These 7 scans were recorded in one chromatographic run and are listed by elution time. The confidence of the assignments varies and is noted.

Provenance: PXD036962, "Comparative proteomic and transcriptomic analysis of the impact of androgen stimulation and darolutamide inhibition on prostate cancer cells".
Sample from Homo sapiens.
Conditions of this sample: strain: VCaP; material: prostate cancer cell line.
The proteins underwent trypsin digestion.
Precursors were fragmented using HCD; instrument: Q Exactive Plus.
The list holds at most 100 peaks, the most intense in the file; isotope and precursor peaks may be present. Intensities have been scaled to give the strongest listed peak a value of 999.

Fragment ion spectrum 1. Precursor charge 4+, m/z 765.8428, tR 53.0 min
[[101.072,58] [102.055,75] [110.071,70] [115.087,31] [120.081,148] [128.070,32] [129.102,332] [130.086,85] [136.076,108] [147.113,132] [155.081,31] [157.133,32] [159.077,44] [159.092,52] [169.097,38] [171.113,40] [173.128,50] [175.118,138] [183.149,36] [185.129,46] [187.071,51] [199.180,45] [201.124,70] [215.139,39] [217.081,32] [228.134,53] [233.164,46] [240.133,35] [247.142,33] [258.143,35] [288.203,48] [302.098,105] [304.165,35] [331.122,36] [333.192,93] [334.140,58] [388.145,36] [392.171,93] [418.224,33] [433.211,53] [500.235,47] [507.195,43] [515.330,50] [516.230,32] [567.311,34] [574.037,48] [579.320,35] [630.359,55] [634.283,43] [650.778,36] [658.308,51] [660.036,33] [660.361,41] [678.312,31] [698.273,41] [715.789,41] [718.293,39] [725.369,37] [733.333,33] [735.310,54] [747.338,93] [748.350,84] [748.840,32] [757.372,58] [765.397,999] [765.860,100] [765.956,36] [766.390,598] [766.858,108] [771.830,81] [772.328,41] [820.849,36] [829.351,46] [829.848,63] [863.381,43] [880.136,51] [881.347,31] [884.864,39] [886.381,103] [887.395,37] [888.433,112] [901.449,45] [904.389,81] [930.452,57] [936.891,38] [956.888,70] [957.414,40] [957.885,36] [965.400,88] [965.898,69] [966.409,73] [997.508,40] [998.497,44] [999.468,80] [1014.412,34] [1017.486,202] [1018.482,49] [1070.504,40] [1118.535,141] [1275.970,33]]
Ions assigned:
101.072 → imm. Q
102.055 → imm. E
110.071 → imm. H
175.118 → y(1)
240.133 → int. LGS-H2O
258.143 → int. LGS
302.098 → int. EDG
331.122 → int. SQD
388.145 → int. GSQD
392.171 → y(3)
500.235 → b(9)-H2O++
507.195 → y(4)
650.778 → y(11)++
718.293 → b(6)
735.310 → y(6)
771.830 → y(13)++
772.328 → y(13)++ M+1
820.849 → y(14)-NH3++
829.351 → y(14)++
829.848 → y(14)++ M+1
863.381 → y(7)
884.864 → y(15)-NH3++
886.381 → b(8)-H2O
904.389 → b(8)
936.891 → y(16)++
956.888 → y(17)-NH3++
965.400 → y(17)++
965.898 → y(17)++ M+1
999.468 → b(9)-H2O
1017.486 → b(9)
1018.482 → b(9) M+1
Likeliest peptide: KDSEEEVSLLGSQDIEEGNHQVEDGC(+57.02)R selected as M+1, firm
Protein's organism: Homo sapiens; Order not shown by the fragments: K1-E6, V7-S8, S12-Q13, I15-E16, E17-H20, V22-E23, G25-C26

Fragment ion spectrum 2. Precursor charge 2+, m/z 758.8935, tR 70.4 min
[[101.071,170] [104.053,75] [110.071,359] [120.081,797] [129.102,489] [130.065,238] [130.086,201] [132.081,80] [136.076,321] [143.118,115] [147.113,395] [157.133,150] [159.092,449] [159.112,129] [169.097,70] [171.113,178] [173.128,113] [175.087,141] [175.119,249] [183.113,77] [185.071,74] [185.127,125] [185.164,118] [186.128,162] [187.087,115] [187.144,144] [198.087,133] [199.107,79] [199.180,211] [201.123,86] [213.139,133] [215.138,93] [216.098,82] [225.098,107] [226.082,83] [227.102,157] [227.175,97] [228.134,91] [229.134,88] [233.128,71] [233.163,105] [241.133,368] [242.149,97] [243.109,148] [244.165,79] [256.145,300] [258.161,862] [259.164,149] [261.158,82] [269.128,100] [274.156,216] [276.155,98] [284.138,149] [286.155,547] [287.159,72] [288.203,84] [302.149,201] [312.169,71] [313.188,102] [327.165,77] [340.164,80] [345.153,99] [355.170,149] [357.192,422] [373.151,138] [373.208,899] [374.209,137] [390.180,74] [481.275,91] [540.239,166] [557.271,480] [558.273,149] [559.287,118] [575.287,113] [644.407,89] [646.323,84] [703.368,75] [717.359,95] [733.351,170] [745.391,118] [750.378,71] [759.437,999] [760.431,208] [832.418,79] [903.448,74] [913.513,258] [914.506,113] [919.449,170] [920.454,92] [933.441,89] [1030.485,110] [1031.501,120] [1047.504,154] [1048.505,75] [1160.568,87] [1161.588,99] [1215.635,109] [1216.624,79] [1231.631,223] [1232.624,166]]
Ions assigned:
101.071 → imm. Q
129.102 → y(1)-H2O
130.086 → y(1)-NH3
147.113 → y(1)
159.092 → imm. W
258.161 → a(2)
259.164 → a(2) M+1
276.155 → y(2)
286.155 → b(2)
287.159 → b(2) M+1
313.188 → int. AIQ
357.192 → b(3)
373.208 → y(3)
374.209 → y(3) M+1
557.271 → y(4)-H2O
558.273 → y(4)-H2O M+1
575.287 → y(4)
646.323 → y(5)
733.351 → y(6)
750.378 → precursor-NH3++
832.418 → y(7)
919.449 → y(8)
920.454 → y(8) M+1
1030.485 → y(9)-NH3
1047.504 → y(9)
1048.505 → y(9) M+1
1231.631 → y(11)
1232.624 → y(11) M+1
Likeliest peptide: WVAIQSVSAW(+15.99)PEK, fair

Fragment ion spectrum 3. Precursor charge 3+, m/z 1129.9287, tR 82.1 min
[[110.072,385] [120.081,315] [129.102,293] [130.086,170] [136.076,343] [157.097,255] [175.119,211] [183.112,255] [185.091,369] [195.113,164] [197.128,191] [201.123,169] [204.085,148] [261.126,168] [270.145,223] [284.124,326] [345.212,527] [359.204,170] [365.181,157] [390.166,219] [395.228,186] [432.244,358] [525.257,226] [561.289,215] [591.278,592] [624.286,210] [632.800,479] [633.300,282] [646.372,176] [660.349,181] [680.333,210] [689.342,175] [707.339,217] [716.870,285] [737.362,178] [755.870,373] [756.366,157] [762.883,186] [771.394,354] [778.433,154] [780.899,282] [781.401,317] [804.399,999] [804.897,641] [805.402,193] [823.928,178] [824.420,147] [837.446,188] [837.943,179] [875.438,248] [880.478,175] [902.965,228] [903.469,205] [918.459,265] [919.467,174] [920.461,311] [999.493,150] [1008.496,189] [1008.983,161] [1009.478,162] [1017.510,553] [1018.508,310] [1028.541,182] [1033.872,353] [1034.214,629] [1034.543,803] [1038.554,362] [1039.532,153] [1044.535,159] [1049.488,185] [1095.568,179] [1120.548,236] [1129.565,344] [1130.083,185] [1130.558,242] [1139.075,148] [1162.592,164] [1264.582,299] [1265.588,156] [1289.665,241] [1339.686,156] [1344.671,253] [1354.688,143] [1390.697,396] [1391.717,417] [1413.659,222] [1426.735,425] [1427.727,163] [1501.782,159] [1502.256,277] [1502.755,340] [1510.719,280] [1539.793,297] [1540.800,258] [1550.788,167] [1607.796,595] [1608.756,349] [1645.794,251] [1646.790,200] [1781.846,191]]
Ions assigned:
110.072 → imm. H
129.102 → y(1)-H2O
130.086 → y(1)-NH3
136.076 → imm. Y
183.112 → b(2)-H2O
201.123 → b(2)
270.145 → b(3)-H2O
345.212 → y(3)
359.204 → y(7)++
395.228 → int. PPTV
432.244 → y(4)
646.372 → y(6)
880.478 → y(8)
1038.554 → y(10)
1095.568 → y(21)++
1139.075 → y(22)++
1289.665 → y(25)++
1339.686 → y(13)
1344.671 → y(26)-H2O++
1354.688 → b(14)-H2O
1426.735 → y(14)
1427.727 → y(14) M+1
1502.256 → y(29)++
1502.755 → y(29)++ M+1
1539.793 → y(15)
1540.800 → y(15) M+1
1550.788 → y(30)++
Likeliest peptide: VTSPPTVQSTISSSPIHQ(+0.98)LSSTIGTYATLSPTK, fair

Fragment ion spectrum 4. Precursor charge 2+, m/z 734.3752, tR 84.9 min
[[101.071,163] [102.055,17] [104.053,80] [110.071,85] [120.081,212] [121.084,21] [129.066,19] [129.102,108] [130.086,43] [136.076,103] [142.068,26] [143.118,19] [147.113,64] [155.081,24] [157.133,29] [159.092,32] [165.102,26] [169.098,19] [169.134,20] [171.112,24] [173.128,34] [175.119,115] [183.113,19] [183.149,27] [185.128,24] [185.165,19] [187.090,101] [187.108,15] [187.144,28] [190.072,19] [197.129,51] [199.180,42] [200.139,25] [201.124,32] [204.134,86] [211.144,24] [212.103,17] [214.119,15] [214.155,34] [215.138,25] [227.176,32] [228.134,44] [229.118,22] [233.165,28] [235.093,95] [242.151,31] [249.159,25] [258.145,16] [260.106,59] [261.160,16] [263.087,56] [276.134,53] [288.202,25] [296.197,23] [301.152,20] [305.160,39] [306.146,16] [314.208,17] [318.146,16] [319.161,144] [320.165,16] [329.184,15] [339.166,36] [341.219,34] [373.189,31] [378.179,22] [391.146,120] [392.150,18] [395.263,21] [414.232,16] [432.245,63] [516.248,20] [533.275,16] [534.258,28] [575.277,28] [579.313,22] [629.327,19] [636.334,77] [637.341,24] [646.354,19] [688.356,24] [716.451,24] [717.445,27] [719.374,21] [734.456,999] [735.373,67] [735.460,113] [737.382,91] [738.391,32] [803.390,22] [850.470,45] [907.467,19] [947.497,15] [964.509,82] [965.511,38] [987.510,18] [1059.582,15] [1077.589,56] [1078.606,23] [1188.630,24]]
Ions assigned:
101.071 → imm. Q
104.053 → imm. M
120.081 → imm. F
121.084 → imm. F M+1
129.102 → y(1)-H2O
130.086 → y(1)-NH3
147.113 → y(1)
187.108 → y(2)-NH3
204.134 → y(2)
235.093 → a(2)
263.087 → b(2)
301.152 → y(3)-H2O
306.146 → int. TGF
319.161 → y(3)
320.165 → y(3) M+1
329.184 → int. NLT
341.219 → int. INL
373.189 → int. MQI
391.146 → b(3)
392.150 → b(3) M+1
414.232 → y(4)-H2O
432.245 → y(4)
579.313 → y(5)
636.334 → y(6)
637.341 → y(6) M+1
719.374 → y(7)-H2O
737.382 → y(7)
738.391 → y(7) M+1
850.470 → y(8)
964.509 → y(9)
965.511 → y(9) M+1
1059.582 → y(10)-H2O
1077.589 → y(10)
1188.630 → y(11)-NH3
Likeliest peptide: MMQINLTGFLN(+0.98)GK, firm
Protein's organism: Homo sapiens; Order not shown by the fragments: none

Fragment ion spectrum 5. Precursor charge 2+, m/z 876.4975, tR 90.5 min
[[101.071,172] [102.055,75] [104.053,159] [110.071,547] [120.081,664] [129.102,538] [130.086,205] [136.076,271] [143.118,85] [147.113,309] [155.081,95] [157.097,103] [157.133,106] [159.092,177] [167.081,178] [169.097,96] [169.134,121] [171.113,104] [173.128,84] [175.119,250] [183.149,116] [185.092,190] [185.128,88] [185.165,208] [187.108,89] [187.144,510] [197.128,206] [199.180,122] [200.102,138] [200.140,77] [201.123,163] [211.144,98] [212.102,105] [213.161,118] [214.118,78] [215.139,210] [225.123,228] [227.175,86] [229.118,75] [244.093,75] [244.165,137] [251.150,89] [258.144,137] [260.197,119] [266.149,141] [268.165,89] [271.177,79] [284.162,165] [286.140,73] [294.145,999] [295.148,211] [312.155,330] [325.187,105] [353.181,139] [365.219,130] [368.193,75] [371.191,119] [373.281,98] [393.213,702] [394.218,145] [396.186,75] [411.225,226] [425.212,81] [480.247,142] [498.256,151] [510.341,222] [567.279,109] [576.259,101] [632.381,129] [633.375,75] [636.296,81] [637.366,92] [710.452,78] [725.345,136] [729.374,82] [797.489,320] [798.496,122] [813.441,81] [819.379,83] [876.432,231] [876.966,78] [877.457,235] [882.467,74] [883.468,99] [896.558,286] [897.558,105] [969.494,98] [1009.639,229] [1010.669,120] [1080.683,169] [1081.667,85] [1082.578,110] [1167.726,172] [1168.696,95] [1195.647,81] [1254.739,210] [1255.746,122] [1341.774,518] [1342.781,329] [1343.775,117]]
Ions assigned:
110.071 → imm. H
129.102 → y(1)-H2O
130.086 → y(1)-NH3
147.113 → y(1)
157.097 → int. PS-CO
157.133 → int. AL-CO
167.081 → int. PS-H2O
169.097 → int. SV-H2O
173.128 → int. SL-CO
185.092 → int. PS
185.128 → int. AL
185.165 → int. LV-CO
187.108 → int. SV
197.128 → a(2)
199.180 → int. LL-CO
201.123 → int. SL
213.161 → int. LV
225.123 → b(2)
227.175 → int. LL
251.150 → int. LH
260.197 → y(2)
284.162 → a(3)
294.145 → b(3)-H2O
295.148 → b(3)-H2O M+1
312.155 → b(3)
371.191 → int. PSVS
373.281 → y(3)
393.213 → b(4)-H2O
394.218 → b(4)-H2O M+1
411.225 → b(4)
425.212 → int. SSLH
480.247 → b(5)-H2O
498.256 → b(5)
510.341 → y(4)
567.279 → b(6)-H2O
710.452 → y(6)
725.345 → b(8)-H2O
797.489 → y(7)
798.496 → y(7) M+1
896.558 → y(8)
897.558 → y(8) M+1
1009.639 → y(9)
1080.683 → y(10)
1254.739 → y(12)
1255.746 → y(12) M+1
1341.774 → y(13)
1342.781 → y(13) M+1
1343.775 → y(13) M+2
Likeliest peptide: (+27.99)-VPSVSSSALVSSLHLLK, good
Protein's organism: Homo sapiens; Order not shown by the fragments: V1-P2, S12-L13

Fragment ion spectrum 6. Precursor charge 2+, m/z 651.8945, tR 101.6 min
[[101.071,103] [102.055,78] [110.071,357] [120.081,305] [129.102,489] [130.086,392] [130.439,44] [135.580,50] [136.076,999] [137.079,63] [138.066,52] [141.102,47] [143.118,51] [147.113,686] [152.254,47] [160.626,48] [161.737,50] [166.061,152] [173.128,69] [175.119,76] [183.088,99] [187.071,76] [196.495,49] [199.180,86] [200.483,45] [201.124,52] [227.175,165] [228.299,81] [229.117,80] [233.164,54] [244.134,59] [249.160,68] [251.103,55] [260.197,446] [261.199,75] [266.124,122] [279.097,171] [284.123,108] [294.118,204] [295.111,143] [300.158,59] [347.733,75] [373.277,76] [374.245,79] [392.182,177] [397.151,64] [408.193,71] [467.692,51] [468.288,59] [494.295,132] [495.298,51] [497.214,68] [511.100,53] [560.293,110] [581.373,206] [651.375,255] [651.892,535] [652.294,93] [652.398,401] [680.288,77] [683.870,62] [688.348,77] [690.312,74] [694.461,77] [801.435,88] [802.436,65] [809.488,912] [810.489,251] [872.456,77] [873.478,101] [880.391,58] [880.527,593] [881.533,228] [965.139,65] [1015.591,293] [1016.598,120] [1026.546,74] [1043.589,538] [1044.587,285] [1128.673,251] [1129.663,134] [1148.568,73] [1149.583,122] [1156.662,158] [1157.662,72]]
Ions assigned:
129.102 → y(1)-H2O
130.086 → y(1)-NH3
136.076 → imm. Y
137.079 → imm. Y M+1
147.113 → y(1)
187.071 → int. DA
199.180 → int. IL-CO
201.124 → int. LD-CO
227.175 → int. IL
229.117 → int. LD
260.197 → y(2)
261.199 → y(2) M+1
300.158 → int. LDA
347.733 → b(6)++
468.288 → b(4)
494.295 → y(4)
495.298 → y(4) M+1
581.373 → b(5)
651.892 → precursor++
652.398 → precursor++ M+1
694.461 → b(6)
809.488 → b(7)
810.489 → b(7) M+1
880.527 → b(8)
881.533 → b(8) M+1
1015.591 → a(9)
1016.598 → a(9) M+1
1026.546 → b(9)-NH3
1043.589 → b(9)
1044.587 → b(9) M+1
1128.673 → a(10)
1156.662 → b(10)
1157.662 → b(10) M+1
Likeliest peptide: (+27.99)-RILGLLDAYLK, tentative

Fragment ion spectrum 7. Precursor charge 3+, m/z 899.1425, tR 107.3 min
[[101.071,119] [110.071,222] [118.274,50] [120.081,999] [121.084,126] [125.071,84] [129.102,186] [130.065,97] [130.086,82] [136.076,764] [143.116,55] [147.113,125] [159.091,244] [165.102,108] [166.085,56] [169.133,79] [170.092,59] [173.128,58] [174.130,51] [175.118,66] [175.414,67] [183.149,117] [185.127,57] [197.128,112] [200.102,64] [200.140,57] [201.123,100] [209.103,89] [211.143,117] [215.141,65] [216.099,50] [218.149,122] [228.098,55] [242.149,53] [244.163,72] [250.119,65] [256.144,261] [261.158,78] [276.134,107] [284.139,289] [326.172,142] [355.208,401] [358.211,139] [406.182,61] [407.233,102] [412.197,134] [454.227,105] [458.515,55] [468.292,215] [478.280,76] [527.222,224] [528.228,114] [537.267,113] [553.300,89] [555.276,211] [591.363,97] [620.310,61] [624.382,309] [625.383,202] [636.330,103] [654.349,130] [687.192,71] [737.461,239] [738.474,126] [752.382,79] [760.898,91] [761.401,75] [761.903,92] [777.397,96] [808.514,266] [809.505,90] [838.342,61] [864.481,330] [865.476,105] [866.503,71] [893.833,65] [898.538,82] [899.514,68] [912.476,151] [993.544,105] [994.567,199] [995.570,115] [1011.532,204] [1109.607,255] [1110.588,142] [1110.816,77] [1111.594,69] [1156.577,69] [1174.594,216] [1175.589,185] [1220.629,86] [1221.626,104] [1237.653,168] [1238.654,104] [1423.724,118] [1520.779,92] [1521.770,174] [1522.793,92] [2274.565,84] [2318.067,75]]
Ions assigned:
101.071 → imm. Q
110.071 → imm. H
120.081 → imm. F
121.084 → imm. F M+1
129.102 → y(1)-H2O
130.086 → y(1)-NH3
136.076 → imm. Y
147.113 → y(1)
159.091 → imm. W
169.133 → a(2)
183.149 → int. PL-CO
185.127 → int. AL
197.128 → b(2)
200.140 → y(2)-H2O
201.123 → y(2)-NH3
209.103 → int. HA
211.143 → int. PL
218.149 → y(2)
242.149 → int. ALG
256.144 → int. PW-CO
261.158 → int. LF
284.139 → int. PW
326.172 → int. PLD
355.208 → y(3)
358.211 → int. PLF
407.233 → b(4)-H2O
412.197 → int. PWQ
454.227 → int. PLDQ
468.292 → y(4)
527.222 → int. PWQD
528.228 → int. PWQD M+1
553.300 → b(5)
555.276 → int. PLDQT
624.382 → y(6)
625.383 → y(6) M+1
636.330 → b(6)-H2O
654.349 → b(6)
737.461 → y(7)
752.382 → y(13)-NH3++
760.898 → y(13)++
761.401 → y(13)++ M+1
761.903 → y(13)++ M+2
808.514 → y(8)
864.481 → b(8)
993.544 → b(9)-H2O
994.567 → y(9)
995.570 → y(9) M+1
1011.532 → b(9)
1109.607 → y(10)
1156.577 → b(10)-H2O
1174.594 → b(10)
1175.589 → b(10) M+1
1220.629 → y(11)-NH3
1221.626 → y(11)-NH3 M+1
1237.653 → y(11)
1238.654 → y(11) M+1
1423.724 → y(12)
1520.779 → y(13)
1521.770 → y(13) M+1
Likeliest peptide: VPLDQTPLFYPWQDWALGVLHAK selected as M+1, firm
Protein's organism: Homo sapiens; Order not shown by the fragments: V1-P2, L3-Q5, P7-L8, G18-V19